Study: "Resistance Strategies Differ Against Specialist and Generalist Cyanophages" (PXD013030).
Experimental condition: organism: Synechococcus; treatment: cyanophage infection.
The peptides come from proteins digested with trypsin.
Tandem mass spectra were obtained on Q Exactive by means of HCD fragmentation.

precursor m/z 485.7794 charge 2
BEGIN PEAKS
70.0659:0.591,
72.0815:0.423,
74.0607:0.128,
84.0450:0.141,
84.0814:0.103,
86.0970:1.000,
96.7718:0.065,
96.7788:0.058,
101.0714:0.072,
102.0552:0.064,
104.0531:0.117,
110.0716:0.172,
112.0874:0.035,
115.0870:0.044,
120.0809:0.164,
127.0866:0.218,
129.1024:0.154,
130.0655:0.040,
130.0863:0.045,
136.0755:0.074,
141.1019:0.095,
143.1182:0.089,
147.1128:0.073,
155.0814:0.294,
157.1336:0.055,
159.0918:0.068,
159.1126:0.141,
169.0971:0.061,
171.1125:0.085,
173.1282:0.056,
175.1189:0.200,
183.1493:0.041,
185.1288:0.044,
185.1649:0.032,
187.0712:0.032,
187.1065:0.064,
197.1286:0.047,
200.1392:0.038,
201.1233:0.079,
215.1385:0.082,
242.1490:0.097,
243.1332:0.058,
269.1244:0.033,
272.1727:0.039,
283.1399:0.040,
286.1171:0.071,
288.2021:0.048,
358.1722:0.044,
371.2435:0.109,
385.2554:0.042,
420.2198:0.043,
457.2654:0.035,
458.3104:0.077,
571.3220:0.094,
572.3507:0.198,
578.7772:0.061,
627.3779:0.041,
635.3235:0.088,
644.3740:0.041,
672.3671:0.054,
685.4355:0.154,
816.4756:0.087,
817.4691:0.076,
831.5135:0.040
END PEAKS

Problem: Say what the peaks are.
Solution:
m/z 175.1189: y1 +R
m/z 288.2021: y2 +I
m/z 458.3104: y4 +GI
m/z 572.3507: y5 +N
m/z 685.4355: y6 +L
m/z 816.4756: y7 +M
m/z 457.2654: y8²⁺ +P
m/z 155.0814: b2 +GP
m/z 127.0866: a2
m/z 143.1182: int GI-CO
m/z 171.1125: int GI
m/z 70.0659: imm. P
m/z 86.0970: imm. L/I
m/z 104.0531: imm. M
m/z 112.0874: imm. R-NH3

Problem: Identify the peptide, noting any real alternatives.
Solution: GPMLNGIIR, probability 99%